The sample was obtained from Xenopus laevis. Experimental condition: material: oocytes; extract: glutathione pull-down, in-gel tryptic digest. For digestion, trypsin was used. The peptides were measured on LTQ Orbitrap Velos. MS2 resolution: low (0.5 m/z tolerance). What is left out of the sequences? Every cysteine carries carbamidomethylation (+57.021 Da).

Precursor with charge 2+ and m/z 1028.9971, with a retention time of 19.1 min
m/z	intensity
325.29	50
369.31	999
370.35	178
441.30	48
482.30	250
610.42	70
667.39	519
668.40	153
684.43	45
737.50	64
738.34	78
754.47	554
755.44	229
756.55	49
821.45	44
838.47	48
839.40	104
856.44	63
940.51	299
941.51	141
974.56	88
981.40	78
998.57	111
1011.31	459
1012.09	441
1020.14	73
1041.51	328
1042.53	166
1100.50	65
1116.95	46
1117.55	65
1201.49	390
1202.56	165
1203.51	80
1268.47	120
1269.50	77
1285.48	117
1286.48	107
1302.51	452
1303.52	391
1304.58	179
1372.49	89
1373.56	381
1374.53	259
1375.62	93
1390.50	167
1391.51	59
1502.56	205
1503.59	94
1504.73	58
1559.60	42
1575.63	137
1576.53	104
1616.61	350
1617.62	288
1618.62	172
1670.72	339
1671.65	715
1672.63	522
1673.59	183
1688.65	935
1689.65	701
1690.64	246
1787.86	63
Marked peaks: y3 = 369.31; y4 = 482.30; y5 = 610.42; y6 = 667.39; y7 = 754.47; y8 = 940.51; y9 = 1041.51; y10 = 1201.49; y11 = 1302.51; y12 = 1373.56; y13 = 1502.56; y14 = 1616.61; b5 = 441.30; b7 = 684.43; b9 = 856.44; b11 = 1117.55; b13 = 1390.50; b15 = 1575.63; b16 = 1688.65; b4-NH3 = 325.29; b8-NH3 = 738.34; b9-H2O = 838.47; b9-NH3 = 839.40; b10-H2O = 998.57; b11-NH3 = 1100.50; b13-H2O = 1372.49; b16-H2O = 1670.72; b16-NH3 = 1671.65; b12-H2O or y11-NH3 = 1285.48; p-H2O^2+ = 1020.14; y3 isotope = 370.35; y6 isotope = 668.40; y8 isotope = 941.51; y9 isotope = 1042.53; y10 isotope = 1202.56; y12 isotope = 1374.53; b13 isotope = 1391.51; y13 isotope = 1503.59; b15 isotope = 1576.53; y14 isotope = 1617.62; b16-NH3 isotope = 1672.63; b16 isotope = 1689.65
Top candidate: QAAAVNEATCTWSGQLPPR (99%)
PTMs: only the fixed ones; Elemental formula: C87H137N27O29S; Calculated monoisotopic mass: 2055.9796 Da; Precursor error: +0.0 ppm; Backbone bonds with an ion: 12 of 18; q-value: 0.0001; Precursor neutral mass: 2055.980 Da